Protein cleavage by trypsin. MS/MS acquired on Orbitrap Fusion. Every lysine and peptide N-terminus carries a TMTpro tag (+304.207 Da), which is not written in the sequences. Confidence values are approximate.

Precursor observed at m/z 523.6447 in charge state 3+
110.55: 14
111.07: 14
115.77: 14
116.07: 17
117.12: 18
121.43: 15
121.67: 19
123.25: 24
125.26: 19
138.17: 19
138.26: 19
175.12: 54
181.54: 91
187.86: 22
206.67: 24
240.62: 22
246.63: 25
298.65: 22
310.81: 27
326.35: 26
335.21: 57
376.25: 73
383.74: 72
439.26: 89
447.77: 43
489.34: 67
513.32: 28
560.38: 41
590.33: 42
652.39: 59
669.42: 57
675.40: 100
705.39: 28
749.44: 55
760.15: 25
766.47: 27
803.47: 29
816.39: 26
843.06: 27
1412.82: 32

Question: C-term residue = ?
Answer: Arginine, symbol R.

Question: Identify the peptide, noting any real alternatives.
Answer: ALADQPPGALRR
Reliability: 99%
Also possible: nothing close

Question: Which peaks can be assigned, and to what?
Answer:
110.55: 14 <none>
111.07: 14 <none>
115.77: 14 <none>
116.07: 17 <none>
117.12: 18 <none>
121.43: 15 <none>
121.67: 19 <none>
123.25: 24 <none>
125.26: 19 <none>
138.17: 19 <none>
138.26: 19 <none>
175.12: 54 <y1>
181.54: 91 <none>
187.86: 22 <none>
206.67: 24 <none>
240.62: 22 <none>
246.63: 25 <none>
298.65: 22 <none>
310.81: 27 <none>
326.35: 26 <none>
335.21: 57 <y6 2+>
376.25: 73 <b1>
383.74: 72 <y7 2+>
439.26: 89 <y8-NH3 2+>
447.77: 43 <y8 2+>
489.34: 67 <b2>
513.32: 28 <none>
560.38: 41 <b3>
590.33: 42 <none>
652.39: 59 <y6-NH3>
669.42: 57 <y6>
675.40: 100 <b4>
705.39: 28 <none>
749.44: 55 <y7-NH3>
760.15: 25 <none>
766.47: 27 <y7>
803.47: 29 <b5>
816.39: 26 <none>
843.06: 27 <none>
1412.82: 32 <none>

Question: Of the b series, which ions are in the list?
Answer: b1, b2, b3, b4 and b5.

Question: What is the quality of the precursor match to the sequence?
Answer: The expected m/z is 523.6446, making the error +0.2 ppm.

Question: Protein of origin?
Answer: Ncbp2 antisense 2 (head to head) (Ncbp2as2, A0A0J9YTR2), residues 53 to 64.